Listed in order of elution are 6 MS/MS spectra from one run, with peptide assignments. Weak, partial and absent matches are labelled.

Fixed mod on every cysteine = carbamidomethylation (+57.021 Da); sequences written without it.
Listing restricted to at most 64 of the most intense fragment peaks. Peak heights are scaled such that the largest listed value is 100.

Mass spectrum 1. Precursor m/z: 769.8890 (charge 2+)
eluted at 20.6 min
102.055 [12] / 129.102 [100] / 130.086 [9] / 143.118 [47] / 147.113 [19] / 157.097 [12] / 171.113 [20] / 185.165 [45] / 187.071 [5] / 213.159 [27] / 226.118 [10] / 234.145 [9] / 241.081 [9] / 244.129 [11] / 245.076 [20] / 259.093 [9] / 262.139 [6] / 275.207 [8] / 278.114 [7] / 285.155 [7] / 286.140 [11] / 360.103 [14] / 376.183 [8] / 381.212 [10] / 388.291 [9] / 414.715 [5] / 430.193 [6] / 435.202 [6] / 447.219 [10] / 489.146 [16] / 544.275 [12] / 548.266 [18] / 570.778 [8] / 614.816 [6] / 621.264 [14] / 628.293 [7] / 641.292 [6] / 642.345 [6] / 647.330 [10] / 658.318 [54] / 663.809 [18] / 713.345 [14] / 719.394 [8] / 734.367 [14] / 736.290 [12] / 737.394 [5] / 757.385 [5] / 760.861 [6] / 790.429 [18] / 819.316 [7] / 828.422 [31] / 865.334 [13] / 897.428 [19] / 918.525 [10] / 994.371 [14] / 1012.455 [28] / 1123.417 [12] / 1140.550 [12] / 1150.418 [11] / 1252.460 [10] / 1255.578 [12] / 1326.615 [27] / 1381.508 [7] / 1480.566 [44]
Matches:
  IVADKDYSVTANS(fo)K [0.90]
Error: +0.7 ppm
Bond coverage: 13 of 13
Precursor neutral mass: 1537.763 Da
What each peak is: 147.113 y1, 262.139 y2, 376.183 y3, 447.219 y4, 548.266 y5, 647.330 y6, 734.367 y7, 897.428 y8, 1012.455 y9, 1140.550 y10, 570.778 y10^2, 1255.578 y11, 628.293 y11^2, 1326.615 y12, 663.809 y12^2, 713.345 y13^2, 213.159 b2, 642.345 b6, 129.102 y1-H2O, 130.086 y1-NH3, 244.129 y2-H2O, 430.193 y4-NH3, 381.212 b4-H2O, 185.165 a2, 286.140 internal VAD

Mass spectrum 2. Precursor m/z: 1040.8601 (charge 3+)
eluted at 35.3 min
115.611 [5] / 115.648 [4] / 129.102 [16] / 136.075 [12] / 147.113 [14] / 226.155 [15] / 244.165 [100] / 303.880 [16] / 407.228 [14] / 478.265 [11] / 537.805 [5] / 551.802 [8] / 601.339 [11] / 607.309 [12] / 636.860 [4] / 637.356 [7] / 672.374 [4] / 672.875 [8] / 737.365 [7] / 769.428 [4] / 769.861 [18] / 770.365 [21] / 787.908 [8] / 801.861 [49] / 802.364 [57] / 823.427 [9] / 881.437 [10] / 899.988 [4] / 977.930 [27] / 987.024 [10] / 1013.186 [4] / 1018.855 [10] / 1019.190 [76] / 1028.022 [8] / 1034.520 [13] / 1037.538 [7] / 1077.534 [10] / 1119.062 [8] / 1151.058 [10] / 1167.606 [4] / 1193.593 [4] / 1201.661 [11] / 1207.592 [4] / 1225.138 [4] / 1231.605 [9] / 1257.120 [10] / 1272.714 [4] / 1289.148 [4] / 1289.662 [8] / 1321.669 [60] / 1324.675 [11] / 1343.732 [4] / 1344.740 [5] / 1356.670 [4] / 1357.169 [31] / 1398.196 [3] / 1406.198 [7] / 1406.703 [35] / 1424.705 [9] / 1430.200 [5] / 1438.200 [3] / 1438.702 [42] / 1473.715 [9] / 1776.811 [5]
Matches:
  LRKEGGQYGLVAACAAGGQGHAM(ox)IVEAYPK via the M+2 peak [0.90]
Bond coverage: 14 of 29
Precursor neutral mass: 3119.558 Da (M+2 peak)
What each peak is: 147.113 y1, 244.165 y2, 407.228 y3, 478.265 y4, 607.309 y5, 1037.538 y9, 1231.605 y11, 1473.715 y14, 737.365 y14^2, 769.428 b7, 551.802 b10^2, 1201.661 b11, 601.339 b11^2, 1272.714 b12, 636.860 b12^2, 1343.732 b13, 672.374 b13^2, 787.908 b15^2, 823.427 b16^2, 1356.670 b27^2, 1438.200 b28^2, 129.102 y1-H2O, 226.155 y2-H2O, 1018.855 precursor-CH4SO^3, 1034.520 precursor-NH3^3, 136.075 imm. Y, 637.356 b12^2 M+1, 672.875 b13^2 M+1, 1019.190 precursor-CH4SO^3 M+1, 1344.740 b13 M+1, 1357.169 b27^2 M+1, 1438.702 b28^2 M+1

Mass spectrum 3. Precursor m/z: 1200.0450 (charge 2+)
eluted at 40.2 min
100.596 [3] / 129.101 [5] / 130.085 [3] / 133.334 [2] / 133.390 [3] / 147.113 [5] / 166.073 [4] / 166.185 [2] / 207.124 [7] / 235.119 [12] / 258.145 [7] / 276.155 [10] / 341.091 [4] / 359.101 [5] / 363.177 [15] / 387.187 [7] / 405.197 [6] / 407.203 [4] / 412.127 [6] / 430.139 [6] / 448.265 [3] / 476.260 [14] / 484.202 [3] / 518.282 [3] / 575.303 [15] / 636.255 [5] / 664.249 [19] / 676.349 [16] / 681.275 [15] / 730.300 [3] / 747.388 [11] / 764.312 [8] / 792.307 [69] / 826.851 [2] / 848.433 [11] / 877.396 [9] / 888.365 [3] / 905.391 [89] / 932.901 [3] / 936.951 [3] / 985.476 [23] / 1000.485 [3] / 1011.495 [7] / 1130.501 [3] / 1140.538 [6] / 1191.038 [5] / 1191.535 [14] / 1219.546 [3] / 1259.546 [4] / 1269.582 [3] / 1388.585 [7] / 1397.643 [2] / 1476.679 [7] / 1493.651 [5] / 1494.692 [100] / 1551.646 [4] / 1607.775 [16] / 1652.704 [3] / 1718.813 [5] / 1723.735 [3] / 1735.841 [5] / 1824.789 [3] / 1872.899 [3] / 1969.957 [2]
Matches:
  CN(-nh3)TAPHQIPQEEYTATGLEEK [0.75]
  another sequence or form [0.25]
Precursor neutral mass: 2398.075 Da
What each peak is: 147.113 y1, 276.155 y2, 405.197 y3, 518.282 y4, 575.303 y5, 676.349 y6, 747.388 y7, 848.433 y8, 1011.495 y9, 1140.538 y10, 1269.582 y11, 1397.643 y12, 1494.692 y13, 1607.775 y14, 1735.841 y15, 1872.899 y16, 936.951 y16^2, 1969.957 y17, 985.476 y17^2, 359.101 b3, 430.139 b4, 664.249 b6, 792.307 b7, 905.391 b8, 1130.501 b10, 1259.546 b11, 1388.585 b12, 1551.646 b13, 1652.704 b14, 826.851 b14^2, 1723.735 b15, 1824.789 b16, 129.101 y1-H2O, 130.085 y1-NH3, 258.145 y2-H2O, 387.187 y3-H2O, 1476.679 y13-H2O, 1718.813 y15-NH3, 341.091 b3-H2O, 412.127 b4-H2O, 888.365 b8-NH3, 932.901 b17-NH3^2, 636.255 a6, 764.312 a7, 877.396 a8, 1191.038 precursor-H2O^2, 1191.535 precursor-NH3^2, 207.124 internal PH-CO, 235.119 internal PH, 363.177 internal PHQ, 407.203 internal TAPH, 476.260 internal PHQI, 484.202 internal PQEE

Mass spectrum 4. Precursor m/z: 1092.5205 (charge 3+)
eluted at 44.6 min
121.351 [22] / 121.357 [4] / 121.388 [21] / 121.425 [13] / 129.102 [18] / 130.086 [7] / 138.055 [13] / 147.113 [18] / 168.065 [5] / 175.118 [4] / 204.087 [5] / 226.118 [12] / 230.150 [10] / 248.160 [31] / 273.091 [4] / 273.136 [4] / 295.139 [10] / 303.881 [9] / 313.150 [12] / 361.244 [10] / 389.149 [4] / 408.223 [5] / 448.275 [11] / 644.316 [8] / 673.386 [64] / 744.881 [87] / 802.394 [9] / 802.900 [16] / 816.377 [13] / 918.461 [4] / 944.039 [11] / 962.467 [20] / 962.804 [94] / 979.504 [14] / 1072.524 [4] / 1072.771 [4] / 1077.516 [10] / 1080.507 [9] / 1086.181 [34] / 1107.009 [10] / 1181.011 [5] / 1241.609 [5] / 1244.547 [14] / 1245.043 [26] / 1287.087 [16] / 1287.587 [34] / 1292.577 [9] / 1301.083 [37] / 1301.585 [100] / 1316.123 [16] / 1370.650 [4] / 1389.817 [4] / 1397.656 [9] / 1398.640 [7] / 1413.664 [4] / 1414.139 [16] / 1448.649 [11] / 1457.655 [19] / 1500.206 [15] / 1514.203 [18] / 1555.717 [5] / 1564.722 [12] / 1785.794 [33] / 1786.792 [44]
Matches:
  CIDVRPGYCYTALTN(deam)GRCSNQLPQSITK via the M+2 peak [0.90]
Bond coverage: 10 of 27
Precursor neutral mass: 3274.540 Da (M+2 peak)
What each peak is: 147.113 y1, 248.160 y2, 361.244 y3, 448.275 y4, 673.386 y6, 744.881 y13^2, 802.394 y14^2, 962.467 y25^3, 389.149 b3, 644.316 b5, 1785.794 b15, 1244.547 b21^2, 1301.083 b22^2, 129.102 y1-H2O, 130.086 y1-NH3, 230.150 y2-H2O, 1292.577 b22-NH3^2, 1448.649 b25-NH3^2, 1555.717 b27-NH3^2, 1086.181 precursor-NH3^3, 295.139 internal PQS-H2O, 313.150 internal PQS, 802.900 y14^2 M+1, 962.804 y25^3 M+1, 1245.043 b21^2 M+1, 1301.585 b22^2 M+1, 1786.792 b15 M+1

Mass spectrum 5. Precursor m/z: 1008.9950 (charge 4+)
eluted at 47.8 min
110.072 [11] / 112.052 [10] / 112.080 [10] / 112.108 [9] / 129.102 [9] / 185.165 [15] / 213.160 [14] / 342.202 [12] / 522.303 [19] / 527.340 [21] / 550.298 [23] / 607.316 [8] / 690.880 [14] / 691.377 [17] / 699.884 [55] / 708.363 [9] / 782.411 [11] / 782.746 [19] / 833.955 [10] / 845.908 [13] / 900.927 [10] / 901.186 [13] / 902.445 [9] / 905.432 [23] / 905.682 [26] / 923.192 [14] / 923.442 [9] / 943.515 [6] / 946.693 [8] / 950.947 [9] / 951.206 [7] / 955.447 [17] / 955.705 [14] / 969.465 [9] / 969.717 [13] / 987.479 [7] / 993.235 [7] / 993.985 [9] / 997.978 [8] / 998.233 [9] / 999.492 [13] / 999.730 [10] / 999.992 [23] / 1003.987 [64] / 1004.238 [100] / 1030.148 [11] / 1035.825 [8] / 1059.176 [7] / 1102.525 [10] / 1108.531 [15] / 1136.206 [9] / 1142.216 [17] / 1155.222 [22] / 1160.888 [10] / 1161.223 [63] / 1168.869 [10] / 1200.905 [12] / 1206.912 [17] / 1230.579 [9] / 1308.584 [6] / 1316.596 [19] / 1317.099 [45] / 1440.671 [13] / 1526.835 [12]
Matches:
  LVEAHGTFASATCTVCQRPFPGEDIRADVMADRVPR via the M+3 peak [0.90]
Bond coverage: 9 of 35
Precursor neutral mass: 4031.951 Da (M+3 peak)
What each peak is: 527.340 y4, 943.515 y8, 699.884 y12^2, 1059.176 y28^3, 1160.888 y31^3, 213.160 b2, 342.202 b3, 550.298 b5, 607.316 b6, 708.363 b7, 1316.596 b24^2, 690.880 y12-H2O^2, 691.377 y12-NH3^2, 1108.531 b20-H2O^2, 185.165 a2, 522.303 a5, 1003.987 precursor-NH3^4, 110.072 imm. H, 1004.238 precursor-NH3^4 M+1, 1161.223 y31^3 M+1, 1317.099 b24^2 M+1

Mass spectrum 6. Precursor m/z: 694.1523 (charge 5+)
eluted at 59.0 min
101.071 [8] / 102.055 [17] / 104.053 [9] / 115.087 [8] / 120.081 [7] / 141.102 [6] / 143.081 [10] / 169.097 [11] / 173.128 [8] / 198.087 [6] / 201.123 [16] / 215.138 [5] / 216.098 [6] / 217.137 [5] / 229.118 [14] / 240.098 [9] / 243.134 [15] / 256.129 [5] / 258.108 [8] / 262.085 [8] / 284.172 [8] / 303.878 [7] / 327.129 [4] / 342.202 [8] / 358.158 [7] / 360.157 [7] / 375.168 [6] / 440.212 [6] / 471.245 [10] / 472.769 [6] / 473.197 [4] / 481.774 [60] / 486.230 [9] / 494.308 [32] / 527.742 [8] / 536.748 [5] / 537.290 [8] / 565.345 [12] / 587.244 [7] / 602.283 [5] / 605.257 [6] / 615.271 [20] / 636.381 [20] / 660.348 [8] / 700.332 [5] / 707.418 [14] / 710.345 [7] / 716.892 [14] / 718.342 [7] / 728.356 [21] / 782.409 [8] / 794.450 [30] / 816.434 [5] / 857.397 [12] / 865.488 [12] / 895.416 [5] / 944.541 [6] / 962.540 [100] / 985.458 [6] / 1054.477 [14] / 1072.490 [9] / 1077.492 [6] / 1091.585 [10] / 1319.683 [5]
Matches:
  AASQQEIEQSIETLNM(ox)LMLDLEPASAAAPLHK via the M+1 peak [0.95]
Bond coverage: 19 of 31
Precursor neutral mass: 3465.725 Da (M+1 peak)
What each peak is: 284.172 y2, 494.308 y4, 565.345 y5, 636.381 y6, 707.418 y7, 794.450 y8, 865.488 y9, 962.540 y10, 481.774 y10^2, 1091.585 y11, 1319.683 y13, 660.348 y13^2, 716.892 y14^2, 782.409 y15^2, 143.081 b2, 486.230 b5, 615.271 b6, 728.356 b7, 857.397 b8, 985.458 b9, 1072.490 b10, 472.769 y10-H2O^2, 537.290 y11-H2O^2, 710.345 b7-H2O, 1054.477 b10-H2O, 115.087 a2, 141.102 internal PA-CO, 169.097 internal PA, 173.128 internal SI-CO, 198.087 internal SQ-H2O, 201.123 internal SI, 215.138 internal TL, 216.098 internal SQ, 229.118 internal LD, 240.098 internal QE-H2O, 243.134 internal EI, 256.129 internal PAS, 258.108 internal QE, 262.085 internal NM(ox), 342.202 internal LDL, 358.158 internal DLE, 360.157 internal MLD, 375.168 internal LNM(ox), 471.245 internal LDLE, 473.197 internal SQQE, 101.071 imm. Q, 102.055 imm. E, 104.053 imm. M

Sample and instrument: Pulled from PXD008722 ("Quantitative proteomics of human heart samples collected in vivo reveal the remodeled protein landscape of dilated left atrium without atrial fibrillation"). Sample origin: Homo sapiens. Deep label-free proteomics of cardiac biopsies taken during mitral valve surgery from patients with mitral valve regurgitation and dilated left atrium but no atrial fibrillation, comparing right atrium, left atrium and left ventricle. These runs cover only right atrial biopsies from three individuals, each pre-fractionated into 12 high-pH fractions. Sample details: material: right atrium biopsy; clinical group: mitral valve regurgitation; fraction: 4. Digestion of the proteins employed trypsin. MS2 spectra: HCD, acquired on Q Exactive.